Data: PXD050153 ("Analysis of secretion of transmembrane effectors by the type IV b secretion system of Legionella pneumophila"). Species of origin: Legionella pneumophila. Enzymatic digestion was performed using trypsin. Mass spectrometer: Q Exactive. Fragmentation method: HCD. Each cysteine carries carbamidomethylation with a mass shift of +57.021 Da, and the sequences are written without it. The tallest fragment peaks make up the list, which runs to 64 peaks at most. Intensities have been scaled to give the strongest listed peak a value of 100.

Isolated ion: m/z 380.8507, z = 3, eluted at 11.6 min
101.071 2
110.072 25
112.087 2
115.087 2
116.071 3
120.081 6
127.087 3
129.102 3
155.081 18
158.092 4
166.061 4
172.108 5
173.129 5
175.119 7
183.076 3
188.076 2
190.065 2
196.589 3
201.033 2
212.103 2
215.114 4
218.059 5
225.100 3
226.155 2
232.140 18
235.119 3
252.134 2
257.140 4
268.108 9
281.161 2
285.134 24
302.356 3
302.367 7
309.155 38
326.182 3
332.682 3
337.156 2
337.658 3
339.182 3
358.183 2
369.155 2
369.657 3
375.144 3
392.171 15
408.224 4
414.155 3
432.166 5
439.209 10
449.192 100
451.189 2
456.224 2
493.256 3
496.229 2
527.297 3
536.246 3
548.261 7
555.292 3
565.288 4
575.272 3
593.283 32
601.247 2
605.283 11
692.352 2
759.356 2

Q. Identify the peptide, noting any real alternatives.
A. FHPGPGVGCGR (prob. 99%)

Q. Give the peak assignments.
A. 110.07 = immonium H, 112.09 = immonium R-NH3, 120.08 = immonium F, 127.09 = int. PG-CO, 155.08 = int. PG, 158.09 = y1-NH3, 175.12 = y1, 188.08 = y3-NH3++, 190.07 = int. GC-CO, 196.59 = y3++, 212.10 = int. GPG, 215.11 = y2-NH3, 218.06 = int. GC, 225.10 = y4++, 232.14 = y2, 235.12 = int. HP, 252.13 = int. PGP, 257.14 = a2, 285.13 = b2, 309.16 = int. PGPG, 375.14 = y3-NH3, 392.17 = y3, 408.22 = int. PGPGV, 432.17 = y4-NH3, 439.21 = b4, 449.19 = y4, 548.26 = y5, 565.29 = a6, 575.27 = b6-H2O, 593.28 = b6, 605.28 = y6, 692.35 = b7, 759.36 = y8

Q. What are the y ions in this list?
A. y1, y2, y3, y4, y5, y6 and y8.

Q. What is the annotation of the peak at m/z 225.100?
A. Peak at m/z 225.100, assigned y4++: the last 4 residues (GCGR), charge 2+.

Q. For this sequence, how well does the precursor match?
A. We calculate m/z 380.8504, so the error is +0.7 ppm.